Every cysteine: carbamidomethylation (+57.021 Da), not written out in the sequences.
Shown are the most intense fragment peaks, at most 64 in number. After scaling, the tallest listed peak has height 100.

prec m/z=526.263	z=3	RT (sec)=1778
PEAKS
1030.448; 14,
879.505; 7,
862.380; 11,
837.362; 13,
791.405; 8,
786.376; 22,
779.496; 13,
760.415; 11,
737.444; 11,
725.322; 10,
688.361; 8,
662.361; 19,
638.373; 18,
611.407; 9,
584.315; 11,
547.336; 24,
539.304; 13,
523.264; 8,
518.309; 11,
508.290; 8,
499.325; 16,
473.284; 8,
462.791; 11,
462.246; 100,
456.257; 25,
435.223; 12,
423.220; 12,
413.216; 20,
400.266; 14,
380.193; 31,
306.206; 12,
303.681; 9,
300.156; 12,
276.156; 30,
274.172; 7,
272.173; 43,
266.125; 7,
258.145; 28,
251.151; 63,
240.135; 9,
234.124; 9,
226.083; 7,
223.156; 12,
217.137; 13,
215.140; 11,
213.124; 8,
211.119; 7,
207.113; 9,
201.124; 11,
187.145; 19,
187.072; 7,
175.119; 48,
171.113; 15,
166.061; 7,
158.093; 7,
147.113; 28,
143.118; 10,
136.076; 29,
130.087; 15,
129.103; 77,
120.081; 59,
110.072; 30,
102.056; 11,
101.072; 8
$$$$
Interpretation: ARLDQSDEDFKPR, probability 0.99
PTMs: none; Monoisotopic mass: 1575.7641 Da; Bond coverage: 8 of 12; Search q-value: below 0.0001; Protein match: Chondroitin sulfate glucuronyltransferase (CHPF2, Q9P2E5); Location: 59-71; Observed mass: 1575.767 Da; Order taken from the database: A1-D4, S6-D7
Labelled peaks:
  101.072 Q immonium
  102.056 E immonium
  120.081 F immonium
  158.093 y1-17
  175.119 y1
  211.119 b2-17
  272.173 y2
  274.172 y4^2
  400.266 y3
  456.257 b4
  547.336 y4
  584.315 b5
  662.361 y5
  786.376 b7
  791.405 y6
  1030.448 b9

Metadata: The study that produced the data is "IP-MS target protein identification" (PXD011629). Antibody cross-linked to CNBr-activated Sepharose 4B, pull-down from membrane or nuclear extracts; target band excised from Coomassie-stained SDS-PAGE, in-gel digested; LC-MS/MS on Q Exactive or LTQ Orbitrap Velos. Sample conditions: material: SDS-PAGE gel band of immunoprecipitate; treatment: immunoprecipitation with monoclonal antibody; extract: antibody pull-down, in-gel digest. The digestion used trypsin. Fragmentation mode: HCD.